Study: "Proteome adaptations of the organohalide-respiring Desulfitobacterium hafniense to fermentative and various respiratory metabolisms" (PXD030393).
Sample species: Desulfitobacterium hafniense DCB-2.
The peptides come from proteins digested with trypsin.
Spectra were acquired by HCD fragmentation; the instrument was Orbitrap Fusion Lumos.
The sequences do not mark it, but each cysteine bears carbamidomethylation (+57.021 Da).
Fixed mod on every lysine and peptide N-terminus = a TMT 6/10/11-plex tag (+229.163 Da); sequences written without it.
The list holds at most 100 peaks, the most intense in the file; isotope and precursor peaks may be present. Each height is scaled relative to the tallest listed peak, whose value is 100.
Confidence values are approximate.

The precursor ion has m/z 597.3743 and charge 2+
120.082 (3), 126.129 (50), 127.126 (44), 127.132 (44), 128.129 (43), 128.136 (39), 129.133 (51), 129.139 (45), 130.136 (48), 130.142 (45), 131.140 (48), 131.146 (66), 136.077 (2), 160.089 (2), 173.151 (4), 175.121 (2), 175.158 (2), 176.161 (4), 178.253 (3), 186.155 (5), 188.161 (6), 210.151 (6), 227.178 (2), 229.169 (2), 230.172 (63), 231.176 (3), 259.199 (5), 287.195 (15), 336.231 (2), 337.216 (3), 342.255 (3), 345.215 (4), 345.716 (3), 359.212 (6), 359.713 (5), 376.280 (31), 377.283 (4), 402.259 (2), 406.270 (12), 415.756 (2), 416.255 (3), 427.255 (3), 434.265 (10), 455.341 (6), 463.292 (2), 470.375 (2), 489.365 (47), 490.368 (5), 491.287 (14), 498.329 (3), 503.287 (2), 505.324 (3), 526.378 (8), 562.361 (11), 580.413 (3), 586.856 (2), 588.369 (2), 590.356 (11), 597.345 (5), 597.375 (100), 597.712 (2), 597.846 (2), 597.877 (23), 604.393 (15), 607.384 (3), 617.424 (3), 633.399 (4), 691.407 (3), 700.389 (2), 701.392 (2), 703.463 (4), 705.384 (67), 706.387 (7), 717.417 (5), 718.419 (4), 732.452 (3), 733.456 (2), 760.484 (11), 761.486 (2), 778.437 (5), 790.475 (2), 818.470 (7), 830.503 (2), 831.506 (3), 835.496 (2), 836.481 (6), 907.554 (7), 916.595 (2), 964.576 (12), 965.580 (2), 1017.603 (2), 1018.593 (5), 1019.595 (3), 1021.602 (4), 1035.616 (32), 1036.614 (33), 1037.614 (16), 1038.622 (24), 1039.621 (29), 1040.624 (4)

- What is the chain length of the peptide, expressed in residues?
  Number of residues: 7.

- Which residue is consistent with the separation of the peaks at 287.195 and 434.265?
  Subtraction gives 147.070, which matches the residue mass of phenylalanine (F) (147.068).

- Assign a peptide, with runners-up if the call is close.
  1. GFGVDLK, near certain

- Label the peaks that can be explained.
  597.38  parent++
705.38  b5
131.15  tag reporter
230.17  cleaved tag
129.13  tag reporter
126.13  tag reporter
130.14  tag reporter
131.14  tag reporter
489.37  y2
130.14  tag reporter
129.14  tag reporter
127.13  tag reporter
127.13  tag reporter
128.13  tag reporter
128.14  tag reporter
376.28  y1
597.88  parent++ M+1
287.20  b1
604.39  y3
491.29  b3
406.27  a2
760.48  y5
562.36  a4
590.36  b4
434.27  b2
706.39  b5 M+1
818.47  b6
907.55  y6
490.37  y2 M+1
259.20  a1
377.28  y1 M+1
703.46  y4
416.26  b2-H2O
231.18  cleaved tag M+1
120.08  Imm-F
790.48  a6
588.37  parent-H2O++
463.29  a3
761.49  y5 M+1

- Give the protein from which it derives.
  3-phosphoshikimate 1-carboxyvinyltransferase (aroA, B8G2R0), residues 209 to 215.